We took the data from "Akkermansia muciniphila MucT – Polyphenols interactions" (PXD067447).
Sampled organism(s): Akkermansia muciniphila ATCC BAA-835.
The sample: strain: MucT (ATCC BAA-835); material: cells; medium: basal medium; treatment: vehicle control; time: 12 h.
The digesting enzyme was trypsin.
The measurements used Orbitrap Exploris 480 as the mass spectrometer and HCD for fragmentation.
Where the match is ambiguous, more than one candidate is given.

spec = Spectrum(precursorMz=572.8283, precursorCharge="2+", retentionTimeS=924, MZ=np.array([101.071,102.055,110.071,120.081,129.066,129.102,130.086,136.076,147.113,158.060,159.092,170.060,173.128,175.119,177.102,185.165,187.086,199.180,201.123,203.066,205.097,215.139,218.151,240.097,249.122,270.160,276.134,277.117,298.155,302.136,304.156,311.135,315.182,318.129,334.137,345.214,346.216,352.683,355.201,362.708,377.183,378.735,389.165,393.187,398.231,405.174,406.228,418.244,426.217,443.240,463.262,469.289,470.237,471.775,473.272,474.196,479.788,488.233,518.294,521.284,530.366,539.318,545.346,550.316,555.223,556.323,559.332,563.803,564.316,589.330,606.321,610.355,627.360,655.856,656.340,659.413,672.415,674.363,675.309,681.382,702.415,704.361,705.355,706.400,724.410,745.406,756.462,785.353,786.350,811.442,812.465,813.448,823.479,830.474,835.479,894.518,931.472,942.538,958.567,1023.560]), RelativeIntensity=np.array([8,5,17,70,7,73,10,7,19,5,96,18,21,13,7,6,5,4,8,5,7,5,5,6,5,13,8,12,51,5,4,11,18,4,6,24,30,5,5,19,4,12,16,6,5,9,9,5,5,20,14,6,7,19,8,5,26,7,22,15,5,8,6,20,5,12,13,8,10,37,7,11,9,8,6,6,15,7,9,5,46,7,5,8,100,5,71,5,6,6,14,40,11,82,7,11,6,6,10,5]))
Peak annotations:
  147.11 y1
  518.29 y6
  589.33 y7
  702.42 y8
  830.47 y9
  958.57 y10
  479.79 y10++
  315.18 b2
  443.24 b3
  556.32 b4
  627.36 b5
  129.10 y1-H2O
  130.09 y1-NH3
  812.47 y9-H2O
  813.45 y9-NH3
  298.16 b2-NH3
  426.22 b3-NH3
  564.32 precursor-NH3++
  101.07 imm. Q
  159.09 imm. W
Sequences that fit: {"WKQLAGGGSLK": "firm, 99%"}
Formula: C52H85N15O14 | Calculated mass: 1143.6400 Da | Error: +1.7 ppm | Matched intensity: 40% | Cleavages seen: 6 of 10 | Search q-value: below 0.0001 | Residues whose order the peaks leave open: G6-L10
Looks chimeric with: AGFEVSTEAVPASHKGK, charge 3, m/z 572.30; its peaks: b2 129.07, b3 276.13, b4 405.17, y4 469.29, y7 724.41, y8 823.48, y9 894.52, y10 1023.56